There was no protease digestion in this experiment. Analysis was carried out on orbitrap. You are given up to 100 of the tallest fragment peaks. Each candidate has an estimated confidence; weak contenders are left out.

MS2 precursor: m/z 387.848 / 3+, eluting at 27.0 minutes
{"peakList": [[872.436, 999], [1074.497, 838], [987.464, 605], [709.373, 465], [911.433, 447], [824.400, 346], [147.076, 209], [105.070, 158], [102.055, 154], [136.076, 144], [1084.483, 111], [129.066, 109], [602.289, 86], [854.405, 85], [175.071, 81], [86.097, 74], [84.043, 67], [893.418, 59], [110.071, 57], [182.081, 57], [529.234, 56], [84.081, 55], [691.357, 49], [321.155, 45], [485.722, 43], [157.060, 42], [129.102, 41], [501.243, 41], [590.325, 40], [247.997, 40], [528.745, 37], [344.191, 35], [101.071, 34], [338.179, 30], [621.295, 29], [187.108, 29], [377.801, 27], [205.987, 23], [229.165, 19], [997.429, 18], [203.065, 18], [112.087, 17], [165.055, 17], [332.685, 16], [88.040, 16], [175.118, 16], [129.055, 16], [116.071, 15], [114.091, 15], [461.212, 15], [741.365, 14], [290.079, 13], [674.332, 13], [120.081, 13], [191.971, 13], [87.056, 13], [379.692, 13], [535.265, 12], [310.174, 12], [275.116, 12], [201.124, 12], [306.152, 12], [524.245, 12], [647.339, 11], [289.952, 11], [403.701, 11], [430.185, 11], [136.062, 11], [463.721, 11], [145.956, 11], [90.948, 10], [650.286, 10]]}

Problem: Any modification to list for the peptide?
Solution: No, none.

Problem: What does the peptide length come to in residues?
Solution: Peptide length = 9 residues.

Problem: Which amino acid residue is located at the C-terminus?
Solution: Y, tyrosine.

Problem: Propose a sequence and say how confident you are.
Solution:
- SSDNRTYRY: 99%

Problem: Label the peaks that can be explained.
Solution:
m/z 87.056: imm(N)
m/z 88.040: imm(D)
m/z 112.087: imm(R-NH3)
m/z 136.076: imm(Y)
m/z 147.076: a2
m/z 157.060: b2-H2O
m/z 175.071: b2
m/z 182.081: y1
m/z 203.065: int SD
m/z 321.155: y2-NH3
m/z 338.179: y2
m/z 485.722: y7-NH3^2
m/z 501.243: y3
m/z 528.745: y8-H2O^2
m/z 529.234: y8-NH3^2
m/z 535.265: int NRTY
m/z 602.289: y4
m/z 741.365: y5-NH3
m/z 872.436: y6
m/z 987.464: y7
m/z 1074.497: y8

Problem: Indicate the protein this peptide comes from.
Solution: Dual specificity tyrosine-phosphorylation-regulated kinase 1B (DYRK1B, Q9Y463), residues 477 to 485.